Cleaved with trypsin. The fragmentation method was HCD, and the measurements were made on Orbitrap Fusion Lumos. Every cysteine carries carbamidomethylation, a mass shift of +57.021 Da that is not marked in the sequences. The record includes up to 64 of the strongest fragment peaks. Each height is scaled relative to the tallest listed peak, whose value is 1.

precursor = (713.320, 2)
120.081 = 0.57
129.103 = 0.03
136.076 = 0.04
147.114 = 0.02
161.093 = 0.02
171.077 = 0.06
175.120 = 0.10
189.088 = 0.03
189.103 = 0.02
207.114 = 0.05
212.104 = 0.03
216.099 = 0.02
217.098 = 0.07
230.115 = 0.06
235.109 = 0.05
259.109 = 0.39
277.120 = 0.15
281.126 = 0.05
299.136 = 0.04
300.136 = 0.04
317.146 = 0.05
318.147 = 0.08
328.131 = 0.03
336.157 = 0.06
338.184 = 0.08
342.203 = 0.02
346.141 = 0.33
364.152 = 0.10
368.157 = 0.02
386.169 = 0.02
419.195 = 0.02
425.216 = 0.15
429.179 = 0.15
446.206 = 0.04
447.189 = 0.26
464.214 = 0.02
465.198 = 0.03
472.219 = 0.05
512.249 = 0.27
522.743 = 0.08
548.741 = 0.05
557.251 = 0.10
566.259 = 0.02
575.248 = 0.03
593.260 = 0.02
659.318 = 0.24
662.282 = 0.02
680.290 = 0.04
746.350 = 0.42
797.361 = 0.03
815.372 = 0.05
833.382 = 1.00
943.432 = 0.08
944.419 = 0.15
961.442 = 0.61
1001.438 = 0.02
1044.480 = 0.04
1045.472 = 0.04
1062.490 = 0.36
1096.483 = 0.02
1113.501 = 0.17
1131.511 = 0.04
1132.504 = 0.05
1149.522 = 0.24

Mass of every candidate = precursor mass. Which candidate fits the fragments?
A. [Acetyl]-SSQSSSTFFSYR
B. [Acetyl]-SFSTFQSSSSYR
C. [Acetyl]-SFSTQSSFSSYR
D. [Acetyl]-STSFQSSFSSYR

Answer C: [Acetyl]-SFSTQSSFSSYR.

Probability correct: 99%
Labelled peaks:
120.081  immonium F
136.076  immonium Y
161.093  int(ST-28)
171.077  int(ST-18)
175.120  y1
189.088  int(ST)
207.114  int(FS-28)
212.104  int(TQ-18)
216.099  int(QS)
217.098  int(FS-18)
230.115  int(TQ)
235.109  int(FS)
259.109  b2-18
277.120  b2
299.136  int(STQ-18)
317.146  int(STQ)
336.157  a3
338.184  y2
346.141  b3-18
364.152  b3
425.216  y3
447.189  b4-18
464.214  int(FSTQ)
465.198  b4
472.219  y8-18^2
512.249  y4
522.743  y9-18^2
566.259  y10-18^2
575.248  b5-18
593.260  b5
659.318  y5
662.282  b6-18
680.290  b6
746.350  y6
815.372  y7-18
833.382  y7
943.432  y8-18
944.419  y8-17
961.442  y8
1044.480  y9-18
1045.472  y9-17
1062.490  y9
1131.511  y10-18
1132.504  y10-17
1149.522  y10